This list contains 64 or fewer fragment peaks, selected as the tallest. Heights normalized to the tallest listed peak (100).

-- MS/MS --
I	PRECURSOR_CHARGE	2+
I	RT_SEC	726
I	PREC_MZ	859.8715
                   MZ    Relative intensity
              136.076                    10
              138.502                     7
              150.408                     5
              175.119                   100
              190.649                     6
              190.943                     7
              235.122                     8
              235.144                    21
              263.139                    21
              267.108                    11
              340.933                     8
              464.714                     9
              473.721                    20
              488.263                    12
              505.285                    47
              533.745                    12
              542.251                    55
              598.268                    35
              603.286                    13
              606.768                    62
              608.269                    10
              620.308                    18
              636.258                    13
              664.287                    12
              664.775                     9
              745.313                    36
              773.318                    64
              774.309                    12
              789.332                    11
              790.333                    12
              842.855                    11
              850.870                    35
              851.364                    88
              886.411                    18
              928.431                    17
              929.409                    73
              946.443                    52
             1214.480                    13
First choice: VYEDEHPNDDSSRR [99%]
Modified residues: none; Chemical formula: C69H103N23O29; Precursor mass error: -0.4 ppm; Share of listed intensity explained: 88%; Bond coverage: 8 of 13; Precursor neutral mass: 1717.728 Da; Stretches of unproven order: V1-Y2, P7-D9, S11-R13
Fragment matches: y1 at 175.119, precursor-NH3++ at 851.364, y8-NH3 at 929.409, b6 at 773.318, y10++ at 606.768, y9++ at 542.251, y8 at 946.443, y4 at 505.285, a6 at 745.313, y10-NH3++ at 598.268, precursor-H2O++ at 850.870, b2 at 263.139, a2 at 235.144, y8++ at 473.721, y5 at 620.308, y8-H2O at 928.431, b10 at 1214.480, b5 at 636.258, y5-NH3 at 603.286, y11++ at 664.287, y9-NH3++ at 533.745, y4-NH3 at 488.263, int EH at 267.108, imm. Y at 136.076, y8-H2O++ at 464.714, int HP at 235.122

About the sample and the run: The digestion used trypsin. The technique used to fragment the peptides was HCD.